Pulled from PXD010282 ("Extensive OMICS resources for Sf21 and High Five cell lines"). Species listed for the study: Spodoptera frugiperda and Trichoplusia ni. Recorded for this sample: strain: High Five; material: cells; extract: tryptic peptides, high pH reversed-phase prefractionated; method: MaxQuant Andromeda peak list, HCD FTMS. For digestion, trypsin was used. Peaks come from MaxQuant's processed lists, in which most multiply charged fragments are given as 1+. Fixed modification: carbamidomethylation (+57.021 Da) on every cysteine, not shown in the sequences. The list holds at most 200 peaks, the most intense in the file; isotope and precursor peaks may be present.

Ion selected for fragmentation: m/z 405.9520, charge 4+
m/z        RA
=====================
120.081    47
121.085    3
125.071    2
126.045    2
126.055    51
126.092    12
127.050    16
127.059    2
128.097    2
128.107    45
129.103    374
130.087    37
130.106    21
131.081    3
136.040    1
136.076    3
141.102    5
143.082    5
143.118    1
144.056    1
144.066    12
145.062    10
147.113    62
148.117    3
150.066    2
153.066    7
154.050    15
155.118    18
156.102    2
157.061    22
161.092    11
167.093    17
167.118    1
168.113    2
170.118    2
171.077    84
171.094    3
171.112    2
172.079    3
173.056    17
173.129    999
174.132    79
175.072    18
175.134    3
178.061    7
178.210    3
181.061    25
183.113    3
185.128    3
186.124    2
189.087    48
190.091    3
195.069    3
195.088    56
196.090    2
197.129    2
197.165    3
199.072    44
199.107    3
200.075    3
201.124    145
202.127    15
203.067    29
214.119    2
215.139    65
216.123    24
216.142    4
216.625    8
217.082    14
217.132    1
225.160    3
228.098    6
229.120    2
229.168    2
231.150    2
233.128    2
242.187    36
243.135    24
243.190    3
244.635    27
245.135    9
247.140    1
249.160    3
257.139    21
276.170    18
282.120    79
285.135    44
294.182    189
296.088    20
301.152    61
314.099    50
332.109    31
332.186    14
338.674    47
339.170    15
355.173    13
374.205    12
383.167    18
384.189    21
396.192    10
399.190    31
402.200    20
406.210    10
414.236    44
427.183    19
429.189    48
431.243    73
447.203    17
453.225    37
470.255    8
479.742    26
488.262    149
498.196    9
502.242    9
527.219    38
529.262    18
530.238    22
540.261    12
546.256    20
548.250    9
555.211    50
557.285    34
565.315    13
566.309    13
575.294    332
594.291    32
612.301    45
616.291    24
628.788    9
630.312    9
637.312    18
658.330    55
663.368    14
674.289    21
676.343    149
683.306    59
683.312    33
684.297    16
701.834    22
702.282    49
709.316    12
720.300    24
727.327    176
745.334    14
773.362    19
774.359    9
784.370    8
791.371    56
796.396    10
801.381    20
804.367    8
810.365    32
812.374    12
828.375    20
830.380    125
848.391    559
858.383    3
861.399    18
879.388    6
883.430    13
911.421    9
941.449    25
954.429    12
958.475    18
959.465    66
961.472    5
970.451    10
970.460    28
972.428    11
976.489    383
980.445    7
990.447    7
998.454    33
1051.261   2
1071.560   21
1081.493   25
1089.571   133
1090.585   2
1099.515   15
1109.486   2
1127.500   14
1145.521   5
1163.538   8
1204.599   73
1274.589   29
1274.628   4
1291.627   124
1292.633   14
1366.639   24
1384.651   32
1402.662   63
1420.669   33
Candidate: SLESDLKGDTSGHFK
Conf.: 99%
Alternatives: none
PTMs: none; Elemental formula: C69H109N19O26; Mass error: -0.1 ppm; Matched intensity: 77%; Bonds covered: 13 of 14; Precursor neutral mass: 1619.779 Da
Peak labels:
y1 147.113
y2 294.182
y3 431.243
y3++ 216.123
y4 488.262
y4++ 244.635
y5 575.294
y6 676.343
y6++ 338.674
y7 791.371
y7++ 396.192
y8 848.391
y9 976.489
y10 1089.571
y11 1204.599
y11+++ 402.200
y12 1291.627
y13 1420.669
b2 201.124
y1-H2O 129.103
y1-NH3 130.087
y2-H2O 276.170
y4-H2O 470.255
y5-H2O 557.285
y6-H2O 658.330
y7-H2O 773.362
y8-H2O 830.380
y9-H2O 958.475
y9-NH3 959.465
y9-H2O++ 479.742
y10-H2O 1071.560
y11-NH3++ 594.291
y12-H2O++ 637.312
y13-H2O 1402.662
y13-H2O++ 701.834
b2-H2O 183.113
b4-H2O 399.190
a2 173.129
int(SG-H2O) 127.050
int(SG) 145.062
int(TS-CO) 161.092
int(GH-CO) 167.093
int(TS-H2O) 171.077
int(GD) 173.056
int(SD-CO) 175.072
int(KG) 186.124
int(TS) 189.087
int(GH) 195.088
int(ES-H2O) 199.072
int(SD) 203.067
int(LE-CO) 215.139
int(ES) 217.082
int(DL) 229.120
int(LK) 242.187
int(LE) 243.135
int(HF-CO) 257.139
int(SGH) 282.120
int(HF) 285.135
int(KGD) 301.152
int(ESD-H2O) 314.099
int(ESD) 332.109
int(TSGH) 383.167
int(DLKG) 414.236
int(SGHF) 429.189
Imm-F 120.081
Imm-F 13C 121.085
y1-H2O 13C 130.106
y1 13C 148.117
int(TS-H2O) 13C 172.079
a2 13C 174.132
a2 13C2 175.134
int(TS) 13C 190.091
int(GH) 13C 196.090
int(ES-H2O) 13C 200.075
b2 13C 202.127
int(LE-CO) 13C 216.142
y3++ 13C 216.625
int(LK) 13C 243.190
y4++ 13C 245.135
y7-H2O 13C 774.359
y12 13C 1292.633